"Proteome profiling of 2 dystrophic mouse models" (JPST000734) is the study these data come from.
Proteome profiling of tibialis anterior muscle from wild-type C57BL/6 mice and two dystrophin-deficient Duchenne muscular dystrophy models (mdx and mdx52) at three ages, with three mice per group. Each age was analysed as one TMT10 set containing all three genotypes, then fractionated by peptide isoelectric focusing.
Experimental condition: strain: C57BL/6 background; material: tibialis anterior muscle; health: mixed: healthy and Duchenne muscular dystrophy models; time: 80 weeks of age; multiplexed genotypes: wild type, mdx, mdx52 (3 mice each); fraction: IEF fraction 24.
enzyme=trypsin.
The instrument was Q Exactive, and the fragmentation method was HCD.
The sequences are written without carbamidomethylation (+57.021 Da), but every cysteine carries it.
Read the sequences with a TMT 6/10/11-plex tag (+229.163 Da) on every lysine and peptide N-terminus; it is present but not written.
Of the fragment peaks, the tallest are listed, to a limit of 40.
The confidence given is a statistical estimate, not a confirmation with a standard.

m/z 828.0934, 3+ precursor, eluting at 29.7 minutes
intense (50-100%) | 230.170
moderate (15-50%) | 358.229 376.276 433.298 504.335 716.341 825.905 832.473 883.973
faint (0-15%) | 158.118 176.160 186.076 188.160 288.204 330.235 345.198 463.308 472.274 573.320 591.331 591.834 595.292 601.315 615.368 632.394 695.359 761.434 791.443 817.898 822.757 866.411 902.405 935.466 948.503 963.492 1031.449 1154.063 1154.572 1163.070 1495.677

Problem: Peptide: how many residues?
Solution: Peptide length = 16 residues.

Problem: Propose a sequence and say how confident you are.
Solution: QNEDGEEKFDAEQAGK, 99%

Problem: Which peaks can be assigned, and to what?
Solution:
230.170 → tag ion
330.235 → a1
358.229 → b1
376.276 → y1
433.298 → y2
472.274 → b2
504.335 → y3
573.320 → a3
601.315 → b3
615.368 → y4-NH3
632.394 → y4
716.341 → b4
761.434 → y5
825.905 → b10(2+)
832.473 → y6
883.973 → y12(2+)
902.405 → b6
1031.449 → b7

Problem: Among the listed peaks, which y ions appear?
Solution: y1, y2, y3, y4, y5, y6 and y12.